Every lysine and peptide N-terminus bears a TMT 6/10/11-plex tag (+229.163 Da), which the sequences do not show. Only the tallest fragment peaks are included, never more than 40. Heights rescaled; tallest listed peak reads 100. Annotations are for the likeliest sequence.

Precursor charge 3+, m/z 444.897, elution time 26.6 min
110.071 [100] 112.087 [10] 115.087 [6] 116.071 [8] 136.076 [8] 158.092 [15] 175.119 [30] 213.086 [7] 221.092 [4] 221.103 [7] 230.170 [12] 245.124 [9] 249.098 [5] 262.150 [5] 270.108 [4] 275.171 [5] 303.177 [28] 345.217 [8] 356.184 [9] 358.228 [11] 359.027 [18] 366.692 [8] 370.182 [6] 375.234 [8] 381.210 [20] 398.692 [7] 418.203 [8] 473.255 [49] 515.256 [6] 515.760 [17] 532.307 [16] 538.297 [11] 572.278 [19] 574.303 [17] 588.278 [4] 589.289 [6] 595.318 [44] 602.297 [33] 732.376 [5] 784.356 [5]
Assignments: 112.087 = R-NH3 immonium, 136.076 = Y immonium, 158.092 = y1-NH3, 175.119 = y1, 230.170 = intact tag, 270.108 = int. PDG, 275.171 = b2^2+, 303.177 = y3, 381.210 = b4^2+, 418.203 = y4, 515.256 = y5, 515.760 = b7^2+, 532.307 = b2-NH3, 572.278 = y6, 784.356 = y8
Candidate: YRPDGPDAGR
Posterior probability: 0.99
Molecular formula: C54[13C]4H90N17[15N]O18
Theoretical neutral mass: 1331.6785 Da
Intensity explained: 34%
Measured neutral mass: 1331.669 Da
Probable second peptide in the scan: QDEHGYISR (3+), giving 262.150 = y2, 375.234 = y3, 473.255 = b2, 538.297 = y4, 595.318 = y5, 602.297 = b3, 732.376 = y6

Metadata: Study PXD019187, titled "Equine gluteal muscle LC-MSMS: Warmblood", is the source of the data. Sampled organism(s): Equus caballus. The sample: strain: Warmblood; material: gluteus medius muscle; mixed groups: myofibrillar myopathy and control horses in one TMT10 set; extract: RIPA buffer protein extract, tryptic peptides. Proteins were digested with trypsin. Source instrument: Q Exactive HF.